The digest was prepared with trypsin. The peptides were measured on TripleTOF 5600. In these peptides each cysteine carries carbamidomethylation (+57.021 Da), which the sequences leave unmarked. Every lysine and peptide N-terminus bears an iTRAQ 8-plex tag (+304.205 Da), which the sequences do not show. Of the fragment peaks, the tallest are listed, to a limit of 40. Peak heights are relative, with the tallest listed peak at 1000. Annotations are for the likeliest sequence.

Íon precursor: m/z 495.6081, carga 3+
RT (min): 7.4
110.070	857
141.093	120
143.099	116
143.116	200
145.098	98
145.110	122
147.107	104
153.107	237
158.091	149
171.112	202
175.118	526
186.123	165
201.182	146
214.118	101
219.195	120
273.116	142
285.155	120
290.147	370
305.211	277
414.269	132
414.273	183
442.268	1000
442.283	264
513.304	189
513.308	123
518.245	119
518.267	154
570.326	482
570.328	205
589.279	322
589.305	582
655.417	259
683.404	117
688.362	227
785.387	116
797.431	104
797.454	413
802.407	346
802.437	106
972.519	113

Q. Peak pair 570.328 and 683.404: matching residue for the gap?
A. Delta = 113.076; match: leucine or isoleucine (L/I) (residue mass 113.084).

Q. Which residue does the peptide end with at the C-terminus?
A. Arginine (R)

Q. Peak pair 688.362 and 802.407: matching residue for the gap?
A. The peaks are 114.045 apart, matching asparagine (N) with residue mass 114.043.

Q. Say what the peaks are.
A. 110.070 imm H | 143.116 int. GI-CO | 158.091 y1-NH3 | 171.112 int. GI | 175.118 y1 | 186.123 int. NV-CO | 214.118 int. NV | 273.116 y2-NH3 | 285.155 int. GIN | 290.147 y2 | 305.211 intact tag | 414.273 a1 | 442.268 b1 | 513.308 b2 | 570.328 b3 | 589.305 y5 | 655.417 a4 | 683.404 b4 | 688.362 y6 | 785.387 y7-NH3 | 797.454 b5 | 802.407 y7 | 972.519 y9

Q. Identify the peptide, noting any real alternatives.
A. HAGINVAVEDR 99%

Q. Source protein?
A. glycine--tRNA ligase (Ahy_B09g095380, A0A444XDP1), residues 591 to 601 (shared; other genes: 1).

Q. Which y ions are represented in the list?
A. y1, y2, y5, y6, y7 and y9.

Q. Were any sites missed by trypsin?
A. Missed cleavages: none.